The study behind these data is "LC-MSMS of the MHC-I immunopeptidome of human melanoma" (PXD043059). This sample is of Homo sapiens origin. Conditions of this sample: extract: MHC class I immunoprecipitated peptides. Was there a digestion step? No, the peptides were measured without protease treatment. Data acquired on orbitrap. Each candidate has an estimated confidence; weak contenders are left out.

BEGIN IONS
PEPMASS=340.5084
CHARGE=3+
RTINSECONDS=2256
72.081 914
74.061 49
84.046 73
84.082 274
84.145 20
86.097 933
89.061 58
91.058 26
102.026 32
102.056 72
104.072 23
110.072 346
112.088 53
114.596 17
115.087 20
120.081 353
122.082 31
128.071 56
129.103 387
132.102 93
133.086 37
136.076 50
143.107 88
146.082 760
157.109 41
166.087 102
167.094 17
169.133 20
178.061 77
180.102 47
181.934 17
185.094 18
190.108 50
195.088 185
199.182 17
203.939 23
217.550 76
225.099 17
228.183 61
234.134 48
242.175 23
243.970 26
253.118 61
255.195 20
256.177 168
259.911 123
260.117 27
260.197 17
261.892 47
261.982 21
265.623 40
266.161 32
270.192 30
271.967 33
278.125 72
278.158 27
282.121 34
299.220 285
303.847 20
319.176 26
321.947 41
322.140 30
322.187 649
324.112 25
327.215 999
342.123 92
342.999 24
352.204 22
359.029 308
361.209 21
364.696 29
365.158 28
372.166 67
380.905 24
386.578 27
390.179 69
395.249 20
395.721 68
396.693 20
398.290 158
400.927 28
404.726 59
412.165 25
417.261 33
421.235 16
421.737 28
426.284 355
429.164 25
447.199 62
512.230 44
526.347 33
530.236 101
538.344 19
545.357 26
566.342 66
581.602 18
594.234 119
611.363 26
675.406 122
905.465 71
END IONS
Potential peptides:
#1 RVAVM(+15.99)GHSF (confidence 99%)
Modifications: oxidation on M5 | Chemical formula: C44H70N14O12S | Theoretical neutral mass: 1018.5018 Da | Explained intensity: 42% | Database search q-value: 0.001 | Taxon: Homo sapiens | Precursor neutral mass: 1018.503 Da | Order not shown by the fragments: R1-V2
Assigned peaks:
V immonium: 72.081
H immonium: 110.072
R-NH3 immonium: 112.088
F immonium: 120.081
y1: 166.087
a2: 228.183
y2: 253.118
b2: 256.177
b5-H2O++: 278.158
int. GHS: 282.121
a3: 299.220
precursor-CH4SO+++: 319.176
b3: 327.215
int. M(+15.99)GH: 342.123
y3-H2O: 372.166
y3: 390.179
a4: 398.290
b4: 426.284
y4: 447.199
y5-CH4SO: 530.236
b6-CH4SO: 566.342
y5: 594.234